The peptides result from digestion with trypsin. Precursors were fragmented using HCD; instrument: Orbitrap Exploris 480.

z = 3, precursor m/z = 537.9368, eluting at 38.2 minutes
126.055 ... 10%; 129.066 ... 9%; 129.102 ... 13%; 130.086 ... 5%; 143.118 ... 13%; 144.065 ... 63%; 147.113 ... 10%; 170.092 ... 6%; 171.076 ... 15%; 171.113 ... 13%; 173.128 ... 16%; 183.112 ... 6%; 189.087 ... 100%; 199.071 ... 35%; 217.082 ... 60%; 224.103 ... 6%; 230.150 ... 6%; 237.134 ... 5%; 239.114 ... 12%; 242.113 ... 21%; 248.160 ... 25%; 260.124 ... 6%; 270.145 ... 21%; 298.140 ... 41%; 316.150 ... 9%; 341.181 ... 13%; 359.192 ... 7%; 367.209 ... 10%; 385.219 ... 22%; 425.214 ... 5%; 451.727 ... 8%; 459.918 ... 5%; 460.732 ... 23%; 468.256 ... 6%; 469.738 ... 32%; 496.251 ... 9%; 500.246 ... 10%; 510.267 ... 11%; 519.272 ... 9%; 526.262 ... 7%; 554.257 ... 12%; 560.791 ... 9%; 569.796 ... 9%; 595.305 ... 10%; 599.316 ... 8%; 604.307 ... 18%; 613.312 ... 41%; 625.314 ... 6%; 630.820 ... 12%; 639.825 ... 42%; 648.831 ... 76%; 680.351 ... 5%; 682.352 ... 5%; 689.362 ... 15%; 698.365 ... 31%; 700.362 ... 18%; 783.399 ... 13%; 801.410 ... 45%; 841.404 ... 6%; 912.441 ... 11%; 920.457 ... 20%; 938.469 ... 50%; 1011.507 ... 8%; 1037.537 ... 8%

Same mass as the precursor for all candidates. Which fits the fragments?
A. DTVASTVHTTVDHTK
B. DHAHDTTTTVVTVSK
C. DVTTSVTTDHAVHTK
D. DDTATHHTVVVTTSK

The answer is A.

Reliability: firm, 99%
Peaks accounted for: {"a2": 189.087, "y12++": 648.831, "b2": 217.082, "y8": 938.469, "y7": 801.410, "y12-H2O++": 639.825, "b3-H2O": 298.140, "y11++": 613.312, "b2-H2O": 199.071, "y8++": 469.738, "y13++": 698.365, "y2": 248.160, "y8-H2O++": 460.732, "y3": 385.219, "y4-NH3++": 242.113, "y8-H2O": 920.457, "y6": 700.362, "y11-H2O++": 604.307, "y13-H2O++": 689.362, "int VA-CO": 143.118, "y1-H2O": 129.102, "int VA": 171.113, "y7-H2O": 783.399, "int HT": 239.114, "y9-H2O++": 510.267, "b9": 912.441, "y3-H2O": 367.209, "y4": 500.246, "y1": 147.113, "y10-H2O++": 560.791, "b3": 316.150, "y10++": 569.796, "y9++": 519.272, "y9": 1037.537, "y5": 599.316, "int TVAS": 359.192, "int AST": 260.124, "y2-H2O": 230.150, "int STVH": 425.214, "y1-NH3": 130.086, "y6-H2O": 682.352, "int VH": 237.134}